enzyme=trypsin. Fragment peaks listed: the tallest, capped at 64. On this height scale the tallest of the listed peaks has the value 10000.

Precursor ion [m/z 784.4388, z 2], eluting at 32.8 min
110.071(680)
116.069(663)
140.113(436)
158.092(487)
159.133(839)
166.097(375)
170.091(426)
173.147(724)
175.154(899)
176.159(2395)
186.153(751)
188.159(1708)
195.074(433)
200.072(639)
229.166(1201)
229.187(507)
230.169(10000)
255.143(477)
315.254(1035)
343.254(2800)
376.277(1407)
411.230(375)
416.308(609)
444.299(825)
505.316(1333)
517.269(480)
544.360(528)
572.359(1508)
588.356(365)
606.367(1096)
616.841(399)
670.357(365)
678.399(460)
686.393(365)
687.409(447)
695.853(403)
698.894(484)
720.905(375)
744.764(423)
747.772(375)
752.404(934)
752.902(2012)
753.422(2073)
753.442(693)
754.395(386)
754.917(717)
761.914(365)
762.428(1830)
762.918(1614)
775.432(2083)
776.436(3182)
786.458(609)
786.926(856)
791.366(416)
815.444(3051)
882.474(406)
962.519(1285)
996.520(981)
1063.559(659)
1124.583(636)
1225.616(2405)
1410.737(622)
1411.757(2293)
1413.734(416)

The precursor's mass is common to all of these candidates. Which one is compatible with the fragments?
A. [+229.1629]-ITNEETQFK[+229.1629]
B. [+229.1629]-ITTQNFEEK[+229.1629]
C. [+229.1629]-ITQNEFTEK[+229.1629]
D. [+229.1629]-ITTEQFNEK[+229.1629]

Select C ([+229.1629]-ITQNEFTEK[+229.1629]).

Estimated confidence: 99%
Explained peaks: cleaved tag = 230.169; a1 = 315.254; b1 = 343.254; y1 = 376.277; a2 = 416.308; b2 = 444.299; y2 = 505.316; a3 = 544.360; b3 = 572.359; y3-H2O = 588.356; y3 = 606.367; b4 = 686.393; y4 = 753.442; precursor-H2O++ = 775.432; b5 = 815.444; y5 = 882.474; b6 = 962.519; y6 = 996.520; b7 = 1063.559; y7 = 1124.583; y8 = 1225.616